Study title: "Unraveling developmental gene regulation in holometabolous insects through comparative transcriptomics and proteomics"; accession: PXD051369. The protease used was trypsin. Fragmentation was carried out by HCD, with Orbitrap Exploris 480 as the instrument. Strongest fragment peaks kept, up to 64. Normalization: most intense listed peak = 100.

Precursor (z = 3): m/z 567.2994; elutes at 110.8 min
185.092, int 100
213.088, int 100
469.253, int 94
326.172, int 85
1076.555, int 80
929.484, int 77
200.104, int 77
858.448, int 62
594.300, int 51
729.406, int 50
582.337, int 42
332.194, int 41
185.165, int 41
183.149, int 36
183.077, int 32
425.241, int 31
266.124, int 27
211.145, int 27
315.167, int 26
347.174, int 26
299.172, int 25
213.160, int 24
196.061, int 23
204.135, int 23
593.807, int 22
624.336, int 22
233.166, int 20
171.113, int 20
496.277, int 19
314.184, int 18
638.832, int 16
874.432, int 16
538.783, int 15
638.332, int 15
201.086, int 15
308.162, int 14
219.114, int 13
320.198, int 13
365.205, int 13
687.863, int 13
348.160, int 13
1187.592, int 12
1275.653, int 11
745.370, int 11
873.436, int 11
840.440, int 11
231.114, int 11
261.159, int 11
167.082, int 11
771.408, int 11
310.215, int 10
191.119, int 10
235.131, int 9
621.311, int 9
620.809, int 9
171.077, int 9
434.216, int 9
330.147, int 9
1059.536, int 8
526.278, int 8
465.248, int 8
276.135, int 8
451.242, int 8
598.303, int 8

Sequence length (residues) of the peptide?
Residue count: 15.

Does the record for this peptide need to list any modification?
No modifications to list.

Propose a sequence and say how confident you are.
DPIVAQFAEFLHQGK
P(correct): 99%
Close rivals: none

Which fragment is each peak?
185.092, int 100 a2
213.088, int 100 b2
469.253, int 94 y4
326.172, int 85 b3
1076.555, int 80 y9
929.484, int 77 y8
200.104, int 77 internal-AQ
858.448, int 62 y7
594.300, int 51 y10-NH3 2+
729.406, int 50 y6
582.337, int 42 y5
332.194, int 41 y3
185.165, int 41 internal-IV-CO
183.149, int 36 internal-PI-CO
183.077, int 32 internal-AE-H2O
425.241, int 31 b4
266.124, int 27 internal-HQ
211.145, int 27 internal-PI
315.167, int 26 y3-NH3
347.174, int 26 internal-AQF
299.172, int 25 internal-VAQ
213.160, int 24 internal-IV
196.061, int 23 ?
204.135, int 23 y2
593.807, int 22 y10-H2O 2+
624.336, int 22 b6
233.166, int 20 internal-FL-CO
171.113, int 20 internal-VA
496.277, int 19 b5
314.184, int 18 y3-H2O
638.832, int 16 y11 2+ 13C
874.432, int 16 ?
538.783, int 15 y9 2+
638.332, int 15 y11 2+
201.086, int 15 internal-AE
308.162, int 14 b3-H2O
219.114, int 13 internal-FA
320.198, int 13 ?
365.205, int 13 y6 2+
687.863, int 13 y12 2+
348.160, int 13 ?
1187.592, int 12 y10-NH3
1275.653, int 11 y11
745.370, int 11 ?
873.436, int 11 ?
840.440, int 11 y7-H2O
231.114, int 11 ?
261.159, int 11 internal-FL
167.082, int 11 ?
771.408, int 11 b7
310.215, int 10 internal-PIV
191.119, int 10 internal-FA-CO
235.131, int 9 y4 2+
621.311, int 9 ?
620.809, int 9 ?
171.077, int 9 ?
434.216, int 9 ?
330.147, int 9 ?
1059.536, int 8 y9-NH3
526.278, int 8 internal-FLHQ
465.248, int 8 y8 2+
276.135, int 8 internal-QF
451.242, int 8 y4-H2O
598.303, int 8 ?